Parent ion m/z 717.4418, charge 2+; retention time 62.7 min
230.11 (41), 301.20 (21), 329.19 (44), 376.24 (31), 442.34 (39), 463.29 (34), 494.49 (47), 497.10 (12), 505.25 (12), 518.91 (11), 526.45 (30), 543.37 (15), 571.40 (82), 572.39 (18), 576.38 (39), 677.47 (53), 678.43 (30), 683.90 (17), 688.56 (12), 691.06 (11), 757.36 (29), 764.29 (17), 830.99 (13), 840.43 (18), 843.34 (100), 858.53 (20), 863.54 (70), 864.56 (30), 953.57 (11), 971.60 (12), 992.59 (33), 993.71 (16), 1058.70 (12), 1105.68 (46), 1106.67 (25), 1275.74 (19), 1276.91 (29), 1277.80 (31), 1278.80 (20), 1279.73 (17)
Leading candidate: [TMT6plex]-VLEWTLSK[TMT6plex]
Conf.: high, 99%
Mass error: -0.3 ppm; Share of listed intensity explained: 63%; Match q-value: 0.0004; Measured neutral mass: 1432.869 Da; Order taken from the database: none
Assignments: 301.20: a1 | 329.19: b1 | 376.24: y1 | 442.34: b2 | 463.29: y2 | 497.10: y6(2+) | 543.37: a3 | 571.40: b3 | 572.39: b3 isotope | 576.38: y3 | 677.47: y4 | 678.43: y4 isotope | 757.36: b4 | 840.43: b5-H2O | 858.53: b5 | 863.54: y5 | 864.56: y5 isotope | 953.57: b6-H2O | 971.60: b6 | 992.59: y6 | 993.71: y6 isotope | 1058.70: b7 | 1105.68: y7 | 1106.67: y7 isotope

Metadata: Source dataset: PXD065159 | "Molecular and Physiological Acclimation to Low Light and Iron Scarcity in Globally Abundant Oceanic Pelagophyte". Material from Pelagomonas calceolata was analysed. Sample details: strain: CCMP1756; material: cells; medium: Aquil synthetic seawater; mixed conditions: iron replete, deplete and resupply at high and low light, day and night, plus pooled reference; fraction: 9. Peptides were produced with trypsin as the protease. These are CID spectra acquired on LTQ Orbitrap Velos. Expect fragment mass errors of up to 0.5 m/z.